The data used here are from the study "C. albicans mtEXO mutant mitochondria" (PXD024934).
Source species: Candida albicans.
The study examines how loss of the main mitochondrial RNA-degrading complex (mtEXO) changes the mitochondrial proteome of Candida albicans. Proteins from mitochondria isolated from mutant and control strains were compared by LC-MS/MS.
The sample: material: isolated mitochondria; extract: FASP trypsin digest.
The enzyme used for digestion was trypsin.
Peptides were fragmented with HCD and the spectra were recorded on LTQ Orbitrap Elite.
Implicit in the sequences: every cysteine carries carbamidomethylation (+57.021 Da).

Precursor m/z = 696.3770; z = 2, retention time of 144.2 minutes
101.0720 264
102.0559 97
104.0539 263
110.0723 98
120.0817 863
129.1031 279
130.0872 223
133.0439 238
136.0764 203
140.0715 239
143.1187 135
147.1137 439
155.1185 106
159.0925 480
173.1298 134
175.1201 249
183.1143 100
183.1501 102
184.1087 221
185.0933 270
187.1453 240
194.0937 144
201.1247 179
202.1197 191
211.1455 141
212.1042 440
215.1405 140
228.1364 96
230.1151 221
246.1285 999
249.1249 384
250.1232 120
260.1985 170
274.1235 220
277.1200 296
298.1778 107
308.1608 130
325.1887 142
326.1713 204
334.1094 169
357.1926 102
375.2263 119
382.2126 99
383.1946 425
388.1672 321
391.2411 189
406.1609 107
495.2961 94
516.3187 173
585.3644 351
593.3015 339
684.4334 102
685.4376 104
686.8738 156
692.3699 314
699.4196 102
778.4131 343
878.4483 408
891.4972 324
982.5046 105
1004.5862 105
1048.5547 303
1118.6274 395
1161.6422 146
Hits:
1. QTIGLWVSDMLK picked at isotope +1: 0.90
Modified residues: none
Formula: C63H103N15O18S
Cleavages seen: 8 of 11
Neutral mass: 1390.739 Da (M+1 peak)
Stretches of unproven order: Q1-T2, G4-L5, S8-D9
Fragment annotation:
m/z 147.1137: y1
m/z 260.1985: y2
m/z 391.2411: y3
m/z 593.3015: y5
m/z 692.3699: y6
m/z 878.4483: y7
m/z 1048.5547: y9
m/z 1161.6422: y10
m/z 230.1151: b2
m/z 129.1031: y1-H2O
m/z 130.0872: y1-NH3
m/z 212.1042: b2-H2O
m/z 325.1887: b3-H2O
m/z 326.1713: b3-NH3
m/z 382.2126: b4-H2O
m/z 383.1946: b4-NH3
m/z 495.2961: b5-H2O
m/z 982.5046: b9-H2O
m/z 101.0720: a1
m/z 202.1197: a2
m/z 686.8738: precursor-H2O^2+
m/z 334.1094: int SDM
m/z 357.1926: int GLW
m/z 104.0539: imm M
m/z 159.0925: imm W
Probable second peptide in the scan: CINLIFDELVR/2 at m/z 696.37, with y1 175.1201, b2 274.1235, b3 388.1672, y4 516.3187, y6 778.4131, y7 891.4972, y8 1004.5862, y9 1118.6274